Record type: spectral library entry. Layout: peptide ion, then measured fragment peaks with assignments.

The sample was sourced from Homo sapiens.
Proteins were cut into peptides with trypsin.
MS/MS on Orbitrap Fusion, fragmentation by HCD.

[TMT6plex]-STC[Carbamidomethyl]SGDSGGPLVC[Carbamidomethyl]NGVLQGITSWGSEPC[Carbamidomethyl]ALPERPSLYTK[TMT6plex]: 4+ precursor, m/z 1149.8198
173.454	25	?
173.463	19	?
183.149	10	?
230.170	10	whole tag
242.149	6	LQ internal
275.080	5	C[Carbamidomethyl]N internal
299.172	10	LQG internal
332.102	24	C[Carbamidomethyl]NG internal
376.275	6	y1
386.149	9	?
403.175	8	?
431.171	16	VC[Carbamidomethyl]NG internal
477.323	5	y2
519.722	7	?
559.242	5	?
568.248	27	?
578.281	10	b3
624.792	14	?
640.387	6	y3
660.381	40	y9 2+
665.310	8	b4
674.325	17	?
717.423	6	?
722.336	6	b5
830.865	7	?
837.361	33	b6
839.872	48	?
880.983	84	y13 2+
924.394	17	b7
937.558	11	y6
945.502	16	y14 2+
981.416	20	b8
989.019	24	y15 2+
1017.531	73	y16 2+
1020.420	7	b9-H2O
1029.977	6	?
1038.432	73	b9
1038.990	16	?
1110.571	44	y17 2+
1117.622	7	?
1154.086	51	y18 2+
1204.609	100	y19 2+
1220.573	15	a11
1248.573	60	b11
1261.153	22	y20 2+
1281.152	7	y21-NH3 2+
1289.662	72	y21 2+
1302.715	6	y9-NH3
1319.777	17	?
1329.644	7	b12-H2O
1345.179	11	y22-NH3 2+
1347.641	92	b12
1353.695	25	y22 2+
1393.219	7	?
1410.236	30	y23 2+
1488.781	11	?
1507.671	13	b13
1617.308	6	?
1621.720	12	b14
1625.326	12	y27 2+
1678.733	6	b15
1760.976	9	?
1777.807	13	b16
1890.895	7	b17
ID confidence: 0.99

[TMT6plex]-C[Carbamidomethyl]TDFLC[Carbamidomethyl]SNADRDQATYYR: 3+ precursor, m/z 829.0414
120.081	17	imm(F)
133.043	21	imm(C(cam))
136.076	72	imm(Y)
158.092	13	y1-NH3
173.454	34	?
173.464	28	?
175.119	79	y1
230.170	61	whole tag
248.181	76	?
321.156	30	y2-NH3
376.275	44	?
390.201	24	b1
491.249	13	b2
536.763	76	y8 2+
545.290	51	?
601.833	35	?
606.277	100	b3
651.369	23	?
673.329	15	y5
730.331	15	y12 2+
753.345	65	b4
764.432	23	?
764.936	24	?
796.433	19	?
796.933	52	?
797.419	29	?
797.495	18	?
799.041	25	?
801.390	70	y6
808.015	14	?
810.852	14	?
814.367	26	?
814.701	58	?
819.034	14	?
823.040	26	precursor-H2O 3+
823.366	64	precursor-NH3 3+
824.445	15	?
842.867	39	b12 2+
866.428	55	b5
916.418	27	y7
940.423	99	y15 2+
942.415	13	b14 2+
983.938	27	b15-H2O 2+
992.938	31	b15 2+
998.443	17	?
1026.461	17	b6
1048.458	21	y17 2+
1060.470	18	?
1073.539	27	?
1074.461	36	b16 2+
1111.079	18	?
1128.478	17	?
1142.501	15	?
1155.997	42	b17 2+
1163.991	26	?
1164.497	76	?
1170.517	21	y9-NH3
1186.617	20	?
1241.554	15	y10-NH3
1298.578	13	b9
1355.597	14	y11-NH3
1413.594	28	b10
1442.635	15	y12-NH3
1929.136	16	?
ID confidence: 0.99

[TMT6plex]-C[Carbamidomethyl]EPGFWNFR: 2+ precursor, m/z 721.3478
110.071	13	?
120.081	23	imm(F)
136.076	11	?
159.092	47	imm(W)
173.458	52	?
175.119	36	y1
230.170	66	whole tag
248.181	23	?
305.161	10	y2-NH3
343.254	11	?
362.205	14	a1
376.275	39	?
390.201	29	b1
419.204	8	y3-NH3
473.328	16	?
474.294	10	?
475.298	13	?
489.360	24	?
491.249	25	a2
519.243	55	b2
558.344	8	?
560.397	25	?
673.317	19	b4
684.427	16	?
686.401	11	?
712.424	10	?
712.843	14	?
712.914	9	?
716.487	15	?
757.442	12	?
787.528	11	?
792.392	18	a5
804.749	11	?
805.086	8	?
820.386	51	b5
850.764	10	?
851.094	12	?
851.428	15	?
853.509	8	?
856.764	20	?
857.101	21	?
857.434	15	?
886.797	8	?
889.791	11	?
890.124	15	?
906.426	11	y7-NH3
918.428	12	?
923.453	100	y7
953.496	8	?
978.473	9	a6
1006.465	17	b6
1052.071	8	?
1052.479	18	?
1120.509	21	b7
1212.532	23	?
1266.548	9	?
1267.546	12	?
1283.563	29	?
1283.726	17	?
1284.564	58	?
1284.725	27	?
1286.574	63	?
1286.739	12	?
1287.572	68	?
ID confidence: 0.99

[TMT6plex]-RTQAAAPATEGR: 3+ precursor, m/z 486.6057
102.055	16	imm(E)
110.071	45	?
141.102	24	AP-CO internal
158.092	18	y1-NH3
169.097	37	AP internal
173.457	97	?
175.119	47	y1
197.128	16	?
215.113	10	y2-NH3
216.097	14	?
230.169	26	whole tag
232.140	46	y2
248.181	37	?
262.188	9	?
284.123	12	?
298.176	9	?
299.679	13	b3-NH3 2+
308.192	9	b3 2+
315.663	51	y6 2+
329.713	16	?
335.197	10	b4-NH3 2+
365.232	38	?
369.213	9	?
376.275	17	?
379.230	42	b5 2+
399.186	8	PATE internal
400.750	13	?
404.960	9	?
404.990	10	?
414.747	40	b6 2+
462.231	16	y4
463.276	8	b7 2+
463.756	18	?
464.258	28	?
471.929	11	?
472.596	10	?
474.772	14	?
480.602	22	precursor-H2O 3+
481.779	11	?
498.793	37	b8 2+
503.407	10	?
527.303	9	?
533.268	32	y5
540.311	20	b9-H2O 2+
549.317	19	b9 2+
598.348	19	b3-NH3
604.305	71	?
613.838	35	b10 2+
630.321	100	y6
650.343	15	?
650.843	18	?
651.847	20	?
652.347	21	?
669.389	26	b4-NH3
701.357	22	y7
705.352	40	?
729.378	23	?
740.426	20	b5-NH3
757.448	8	b5
772.395	14	y8
800.495	15	a6
804.419	21	?
811.462	20	b6-NH3
828.486	25	b6
ID confidence: 0.99

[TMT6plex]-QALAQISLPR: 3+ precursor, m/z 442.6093
101.071	12	imm(Q)
102.055	2	?
110.071	7	?
115.086	2	?
120.081	7	?
140.081	2	?
158.092	3	y1-NH3
173.128	5	IS-CO internal
173.457	8	?
175.119	11	y1
183.076	2	?
196.144	2	?
197.128	5	?
200.103	8	AQ internal
201.123	3	IS internal
212.139	3	?
214.155	2	?
215.137	2	?
230.150	2	?
230.170	9	whole tag
248.180	2	?
255.145	35	y2-NH3
257.681	2	?
271.678	6	?
272.171	23	y2
307.197	4	?
312.155	2	?
330.233	3	a1
348.213	7	y6-H2O 2+
354.224	2	?
358.228	30	b1
368.229	2	y3-NH3
376.276	10	?
385.255	12	y3
393.232	2	?
401.270	9	a2
428.260	4	?
429.265	100	b2
457.297	2	?
472.287	97	y4
473.328	6	?
487.308	2	?
505.317	7	?
506.319	7	?
514.354	9	a3
541.346	4	?
542.350	83	b3
567.361	2	y5-H2O
570.381	5	?
572.324	6	?
577.355	6	?
585.371	54	y5
612.388	3	?
613.387	53	b4
630.413	8	?
634.366	3	?
652.387	2	?
695.419	2	y6-H2O
696.404	23	y6-NH3
713.433	21	y6
741.446	37	b5
749.431	3	?
767.441	7	y7-NH3
784.467	8	y7
ID confidence: 0.99